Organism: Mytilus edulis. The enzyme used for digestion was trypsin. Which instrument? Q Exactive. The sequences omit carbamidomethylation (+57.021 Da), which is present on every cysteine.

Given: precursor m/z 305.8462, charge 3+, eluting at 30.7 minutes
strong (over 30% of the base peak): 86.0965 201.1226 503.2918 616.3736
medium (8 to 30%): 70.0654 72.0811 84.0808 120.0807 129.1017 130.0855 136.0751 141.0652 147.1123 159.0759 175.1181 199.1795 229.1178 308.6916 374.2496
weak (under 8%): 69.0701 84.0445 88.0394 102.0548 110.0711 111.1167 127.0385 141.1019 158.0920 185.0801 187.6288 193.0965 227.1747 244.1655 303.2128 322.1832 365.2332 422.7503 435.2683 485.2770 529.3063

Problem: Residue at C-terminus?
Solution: Arginine, R.

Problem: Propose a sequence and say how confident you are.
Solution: ADLLEAKR
Estimated confidence: confident
Competing matches: -

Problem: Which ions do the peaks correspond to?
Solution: 84.0445 immonium E-H2O, 84.0808 immonium K-NH3, 86.0965 immonium L/I, 88.0394 immonium D, 102.0548 immonium E, 158.0920 y1-NH3, 159.0759 a2, 175.1181 y1, 187.6288 y3++, 199.1795 internal LL-CO, 201.1226 internal DL-CO, 227.1747 internal LL, 229.1178 internal DL, 303.2128 y2, 308.6916 y5++, 365.2332 y6++, 374.2496 y3, 422.7503 y7++, 485.2770 y4-H2O, 503.2918 y4, 616.3736 y5